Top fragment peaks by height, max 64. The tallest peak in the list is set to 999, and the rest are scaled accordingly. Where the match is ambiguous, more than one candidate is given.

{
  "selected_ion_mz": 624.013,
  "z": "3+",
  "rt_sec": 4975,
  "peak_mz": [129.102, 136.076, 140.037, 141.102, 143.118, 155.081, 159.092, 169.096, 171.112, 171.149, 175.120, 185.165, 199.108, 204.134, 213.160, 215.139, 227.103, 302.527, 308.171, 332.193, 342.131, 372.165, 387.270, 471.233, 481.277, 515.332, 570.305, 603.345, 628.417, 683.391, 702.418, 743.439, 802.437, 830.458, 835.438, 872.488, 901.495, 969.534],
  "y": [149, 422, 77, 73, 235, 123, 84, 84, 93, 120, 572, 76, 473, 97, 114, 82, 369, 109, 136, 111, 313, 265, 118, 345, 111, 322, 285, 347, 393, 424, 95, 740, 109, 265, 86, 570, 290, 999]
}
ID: YAHVVLFAPEDLQIVR
Match confidence: high, 99%
Modified residues: none
Bonds covered: 12 of 15
Order taken from the database: Y1-H3, I14-V15
Ion assignments: {"immonium Y": 136.076, "internal-AP-28": 141.102, "internal-AP": 169.096, "y1": 175.120, "internal-VL-28": 185.165, "internal-PE-28": 199.108, "internal-VL": 213.160, "internal-PE": 227.103, "internal-AHV": 308.171, "internal-PED": 342.131, "b3": 372.165, "y3": 387.270, "b4": 471.233, "y4": 515.332, "b5": 570.305, "y5": 628.417, "b6": 683.391, "y6": 743.439, "b7": 830.458, "y7": 872.488, "b8": 901.495, "y8": 969.534}
Likely also present: GPAAAILLTDDQVASLGAGK [z=3] - b2 155.081, y2 204.134, y4 332.193, b6 481.277, y7 603.345, y8 702.418

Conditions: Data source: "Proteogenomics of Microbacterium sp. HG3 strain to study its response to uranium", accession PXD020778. The sample was taken from Microbacterium sp. Recorded for this sample: strain: HG3. For digestion, trypsin was used. Analysis was carried out on Q Exactive HF.